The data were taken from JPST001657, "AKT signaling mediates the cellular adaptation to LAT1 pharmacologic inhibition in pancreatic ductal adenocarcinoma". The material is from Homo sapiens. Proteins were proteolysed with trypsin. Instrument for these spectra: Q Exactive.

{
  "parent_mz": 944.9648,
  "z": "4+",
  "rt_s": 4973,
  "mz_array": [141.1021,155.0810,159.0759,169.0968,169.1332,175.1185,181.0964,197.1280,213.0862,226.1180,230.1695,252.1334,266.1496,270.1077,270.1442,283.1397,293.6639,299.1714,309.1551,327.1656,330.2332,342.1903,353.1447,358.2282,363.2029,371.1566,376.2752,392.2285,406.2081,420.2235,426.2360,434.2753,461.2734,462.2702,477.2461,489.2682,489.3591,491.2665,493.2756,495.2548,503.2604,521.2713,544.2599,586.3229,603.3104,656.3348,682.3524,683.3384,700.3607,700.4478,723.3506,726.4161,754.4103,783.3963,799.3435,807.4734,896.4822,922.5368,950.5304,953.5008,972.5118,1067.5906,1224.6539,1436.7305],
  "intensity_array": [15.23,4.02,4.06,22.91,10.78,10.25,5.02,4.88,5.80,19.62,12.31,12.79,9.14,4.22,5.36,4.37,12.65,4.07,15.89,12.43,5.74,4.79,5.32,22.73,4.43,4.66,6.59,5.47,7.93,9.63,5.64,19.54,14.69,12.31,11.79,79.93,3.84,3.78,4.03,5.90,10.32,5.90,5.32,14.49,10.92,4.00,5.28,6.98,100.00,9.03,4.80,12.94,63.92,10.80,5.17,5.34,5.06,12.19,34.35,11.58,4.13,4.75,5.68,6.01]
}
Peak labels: 175.1185 -> y_1, 603.3104 -> y_5, 700.3607 -> y_6, 358.2282 -> b_2, 489.2682 -> b_3, 586.3229 -> b_4, 754.4103 -> b_6, 950.5304 -> b_8, 682.3524 -> y_6-H2O, 683.3384 -> y_6-NH3, 783.3963 -> y_7-H3PO4, 896.4822 -> y_8-H3PO4, 953.5008 -> y_9-H3PO4, 1224.6539 -> y_12-H3PO4, 1436.7305 -> y_14-H3PO4, 330.2332 -> a_2, 461.2734 -> a_3, 726.4161 -> a_6, 922.5368 -> a_8, 141.1021 -> PA-CO internal, 155.0810 -> PG internal, 159.0759 -> GT internal, 169.0968 -> PA internal, 169.1332 -> PV-CO internal, 197.1280 -> PV internal, 213.0862 -> PD internal, 226.1180 -> PAG internal, 252.1334 -> PPG internal, 266.1496 -> PPA internal, 270.1077 -> PDG internal, 270.1442 -> TPA internal, 327.1656 -> PAGT internal, 363.2029 -> PPAP internal, 371.1566 -> PDGT internal, 420.2235 -> PAPPG internal, 462.2702 -> PPAPV internal, 495.2548 -> PAGTPA internal, 521.2713 -> PPGPAT internal, 230.1695 -> intact tag
Candidate sequences:
1. (tmt)-GAMPPAPVPAGTPAPPGPATM(ox)MPDGTLGLT(ph)PPTTER | very likely
Modified residues: a TMT 6/10/11-plex tag on the N-terminus, oxidation on M21 and phosphorylation on T30
Chemical formula: C159[13C]4H264N40[15N]O53PS3
Monoisotopic mass: 3775.8227 Da